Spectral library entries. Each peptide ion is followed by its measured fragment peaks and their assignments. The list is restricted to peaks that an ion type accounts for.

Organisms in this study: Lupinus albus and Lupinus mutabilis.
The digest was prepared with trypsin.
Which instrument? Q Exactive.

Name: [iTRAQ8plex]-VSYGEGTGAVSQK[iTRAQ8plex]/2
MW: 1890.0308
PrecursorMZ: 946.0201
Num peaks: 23
305.211 30 intact tag
376.285 16 a1
404.280 100 b1
451.317 37 y1
473.301 13 b2-H2O
491.312 26 b2
636.365 12 b3-H2O
654.377 16 b3
666.408 43 y3
711.398 11 b4
840.440 27 b5
893.531 14 y6
897.465 9 b6
937.018 26 p-H2O++
998.506 10 b7
1051.603 21 y8
1055.530 10 b8
1126.564 30 b9
1225.637 29 b10
1237.665 26 y10
1400.735 15 y11
1440.713 11 b12
1487.762 62 y12
Confidence: very high, 99%